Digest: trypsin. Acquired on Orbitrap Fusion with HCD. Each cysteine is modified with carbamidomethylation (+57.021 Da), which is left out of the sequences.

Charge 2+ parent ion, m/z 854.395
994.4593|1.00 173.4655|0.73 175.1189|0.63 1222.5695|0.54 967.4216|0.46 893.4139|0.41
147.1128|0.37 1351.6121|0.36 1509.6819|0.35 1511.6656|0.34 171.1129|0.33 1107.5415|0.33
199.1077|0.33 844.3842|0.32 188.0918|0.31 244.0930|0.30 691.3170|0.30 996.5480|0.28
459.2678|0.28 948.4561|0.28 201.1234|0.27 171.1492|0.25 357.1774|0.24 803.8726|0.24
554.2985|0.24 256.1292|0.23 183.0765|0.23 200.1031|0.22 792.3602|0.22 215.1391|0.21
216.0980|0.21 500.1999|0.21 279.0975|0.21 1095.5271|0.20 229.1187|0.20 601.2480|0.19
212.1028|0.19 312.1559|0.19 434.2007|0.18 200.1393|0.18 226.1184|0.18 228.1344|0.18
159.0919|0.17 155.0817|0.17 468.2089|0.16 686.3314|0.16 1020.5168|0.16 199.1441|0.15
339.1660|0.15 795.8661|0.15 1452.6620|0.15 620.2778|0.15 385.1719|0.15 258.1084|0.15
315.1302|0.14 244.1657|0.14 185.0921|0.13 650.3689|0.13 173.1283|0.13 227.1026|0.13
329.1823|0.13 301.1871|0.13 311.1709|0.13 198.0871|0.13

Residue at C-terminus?
The residue is arginine (R).

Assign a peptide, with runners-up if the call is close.
TPGTEDITTTAWSGDR
Reliability: 99%

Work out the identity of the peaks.
155.0817  internal PG
159.0919  imm. W
171.1129  a2
175.1189  y1
199.1077  b2
201.1234  internal DI-CO
215.1391  internal IT
228.1344  a3
229.1187  internal DI
256.1292  b3
329.1823  a4
339.1660  b4-H2O
357.1774  b4
385.1719  internal PGTE
434.2007  y4
468.2089  b5-H2O
500.1999  internal PGTED
601.2480  b6
620.2778  y5
691.3170  y6
792.3602  y7
803.8726  y15^2+
893.4139  y8
994.4593  y9
1107.5415  y10
1222.5695  y11
1351.6121  y12
1452.6620  y13
1509.6819  y14

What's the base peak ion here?
You are looking at y9 at m/z 994.4593, which corresponds to the last 9 residues (TTTAWSGDR), charge 1+.

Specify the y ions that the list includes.
y1, y4, y5, y6, y7, y8, y9, y10, y11, y12, y13, y14 and y15.

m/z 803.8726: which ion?
At m/z 803.8726 the ion is y15^2+, which denotes the last 15 residues (PGTEDITTTAWSGDR), charge 2+.